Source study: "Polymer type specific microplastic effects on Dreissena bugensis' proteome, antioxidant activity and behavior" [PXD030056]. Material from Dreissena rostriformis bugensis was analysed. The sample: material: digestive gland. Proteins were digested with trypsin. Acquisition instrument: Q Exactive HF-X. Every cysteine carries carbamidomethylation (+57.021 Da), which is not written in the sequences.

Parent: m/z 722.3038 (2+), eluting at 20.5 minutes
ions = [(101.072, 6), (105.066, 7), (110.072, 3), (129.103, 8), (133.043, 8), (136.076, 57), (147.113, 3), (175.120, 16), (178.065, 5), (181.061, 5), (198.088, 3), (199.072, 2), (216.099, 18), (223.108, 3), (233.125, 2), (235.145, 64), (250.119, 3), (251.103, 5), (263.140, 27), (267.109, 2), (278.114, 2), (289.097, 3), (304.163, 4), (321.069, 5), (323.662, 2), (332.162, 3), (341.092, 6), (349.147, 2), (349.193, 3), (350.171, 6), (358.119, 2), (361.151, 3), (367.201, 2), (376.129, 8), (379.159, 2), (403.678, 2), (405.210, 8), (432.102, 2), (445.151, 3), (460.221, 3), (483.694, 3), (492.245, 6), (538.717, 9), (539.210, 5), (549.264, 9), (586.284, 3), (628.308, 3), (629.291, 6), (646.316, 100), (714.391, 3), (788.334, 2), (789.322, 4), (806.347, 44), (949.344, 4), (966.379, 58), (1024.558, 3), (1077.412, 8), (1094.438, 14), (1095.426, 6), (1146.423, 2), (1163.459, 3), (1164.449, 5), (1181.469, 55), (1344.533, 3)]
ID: VYSQCCPGSTER
How sure: very strong
Chemical formula: C57H90N18O22S2
Theoretical neutral mass: 1442.5918 Da
Mass error: +0.8 ppm
Explained intensity: 89%
Cleavages seen: 11 of 11
Observed mass: 1442.593 Da
Peak labels:
175.120	y1
304.163	y2
405.210	y3
492.245	y4
549.264	y5
646.316	y6
323.662	y6++
806.347	y7
403.678	y7++
966.379	y8
483.694	y8++
1094.438	y9
1181.469	y10
1344.533	y11
263.140	b2
350.171	b3
628.308	y6-H2O
629.291	y6-NH3
788.334	y7-H2O
789.322	y7-NH3
949.344	y8-NH3
1077.412	y9-NH3
538.717	y9-H2O++
539.210	y9-NH3++
1163.459	y10-H2O
1164.449	y10-NH3
332.162	b3-H2O
460.221	b4-H2O
235.145	a2
198.088	int. SQ-H2O
216.099	int. SQ
223.108	int. YS-CO
251.103	int. YS
289.097	int. QC
321.069	int. CC
358.119	int. SQC-H2O
361.151	int. YSQ-H2O
376.129	int. SQC
379.159	int. YSQ
101.072	Q immonium
133.043	C(cam) immonium
136.076	Y immonium